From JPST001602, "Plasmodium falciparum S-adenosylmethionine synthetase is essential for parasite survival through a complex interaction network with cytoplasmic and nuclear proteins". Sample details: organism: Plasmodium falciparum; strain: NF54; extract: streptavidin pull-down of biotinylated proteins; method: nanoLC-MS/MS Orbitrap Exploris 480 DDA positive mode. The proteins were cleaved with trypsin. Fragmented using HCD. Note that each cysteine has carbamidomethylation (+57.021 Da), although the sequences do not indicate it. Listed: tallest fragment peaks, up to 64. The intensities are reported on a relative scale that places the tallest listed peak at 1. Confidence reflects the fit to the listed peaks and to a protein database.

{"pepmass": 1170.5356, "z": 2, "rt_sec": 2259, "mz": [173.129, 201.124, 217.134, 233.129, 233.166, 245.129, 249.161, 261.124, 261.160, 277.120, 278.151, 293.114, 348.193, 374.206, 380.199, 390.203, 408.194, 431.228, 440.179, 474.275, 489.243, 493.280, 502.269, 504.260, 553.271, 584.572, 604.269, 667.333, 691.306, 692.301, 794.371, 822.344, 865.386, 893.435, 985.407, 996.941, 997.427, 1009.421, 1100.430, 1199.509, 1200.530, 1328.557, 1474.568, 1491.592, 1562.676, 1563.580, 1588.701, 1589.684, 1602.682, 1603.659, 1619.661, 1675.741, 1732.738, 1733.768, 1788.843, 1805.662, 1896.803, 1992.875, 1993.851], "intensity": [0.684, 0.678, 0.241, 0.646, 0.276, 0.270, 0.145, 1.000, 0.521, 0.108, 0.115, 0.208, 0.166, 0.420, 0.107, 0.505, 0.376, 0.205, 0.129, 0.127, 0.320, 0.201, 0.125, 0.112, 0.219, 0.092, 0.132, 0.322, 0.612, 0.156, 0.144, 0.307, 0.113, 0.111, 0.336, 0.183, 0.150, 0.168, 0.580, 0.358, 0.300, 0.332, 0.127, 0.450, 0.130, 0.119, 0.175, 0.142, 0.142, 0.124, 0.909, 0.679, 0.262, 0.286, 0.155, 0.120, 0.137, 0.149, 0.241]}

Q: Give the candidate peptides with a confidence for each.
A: TVFPYIGAYEVDYMSDNNNK
Confidence: high, 99%

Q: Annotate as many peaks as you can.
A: int. PY = 261.124; y14 = 1619.661; a2 = 173.129; b2 = 201.124; int. PY-CO = 233.129; y6 = 691.306; y9 = 1100.430; y2 = 261.160; y12 = 1491.592; int. PYI = 374.206; int. FPY = 408.194; y10 = 1199.509; y8 = 985.407; y11 = 1328.557; y4 = 489.243; y7 = 822.344; int. FP = 245.129; y15 = 1732.738; int. FP-CO = 217.134; int. YE = 293.114; int. PYIG = 431.228; y17++ = 996.941; b3 = 348.193; y17 = 1992.875; y5 = 604.269; y12-NH3 = 1474.568; int. PYIGA = 502.269

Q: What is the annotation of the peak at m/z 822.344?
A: m/z 822.344 is due to y7, that is, the last 7 residues (MSDNNNK), charge 1+.

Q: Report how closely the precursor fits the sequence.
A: m/z calculated: 1170.5281. Resulting error: +6.4 ppm.